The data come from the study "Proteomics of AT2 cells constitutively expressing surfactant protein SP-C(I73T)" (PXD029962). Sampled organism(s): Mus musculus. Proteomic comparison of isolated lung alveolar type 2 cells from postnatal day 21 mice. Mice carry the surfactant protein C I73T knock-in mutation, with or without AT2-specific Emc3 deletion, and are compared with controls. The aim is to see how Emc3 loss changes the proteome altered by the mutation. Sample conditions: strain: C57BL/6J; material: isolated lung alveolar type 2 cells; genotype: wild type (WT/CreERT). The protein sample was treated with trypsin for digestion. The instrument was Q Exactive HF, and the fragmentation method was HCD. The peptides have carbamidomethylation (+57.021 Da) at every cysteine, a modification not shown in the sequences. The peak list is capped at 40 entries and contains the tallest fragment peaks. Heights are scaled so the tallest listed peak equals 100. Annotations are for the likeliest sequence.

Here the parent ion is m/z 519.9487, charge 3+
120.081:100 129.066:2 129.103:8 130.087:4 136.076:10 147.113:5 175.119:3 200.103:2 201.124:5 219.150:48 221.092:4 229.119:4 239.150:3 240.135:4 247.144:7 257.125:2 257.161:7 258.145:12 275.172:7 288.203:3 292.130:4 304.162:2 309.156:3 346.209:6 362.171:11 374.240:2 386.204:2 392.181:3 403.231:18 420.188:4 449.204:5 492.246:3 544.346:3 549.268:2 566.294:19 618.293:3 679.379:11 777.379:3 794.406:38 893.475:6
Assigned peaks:
147.113 y1+
374.240 y4+
544.346 y6+
618.293 b5+
129.103 y1-H2O+
130.087 y1-NH3+
Peptide call: KCVTELGPEAVGAVK
ID confidence: fair
Alternative assignments: M(+15.99)EQKFRIVYAQK selected as M+1 (speculative)
The fragments do not clearly separate these candidates.
Probable second peptide in the scan: FVDLYGAQK, 2+, precursor 520.78. Ions: b2+ 247.144, y2+ 275.172, y3+ 346.209, b3+ 362.171, y4+ 403.231, y5+ 566.294, y6+ 679.379, y7+ 794.406, y8+ 893.475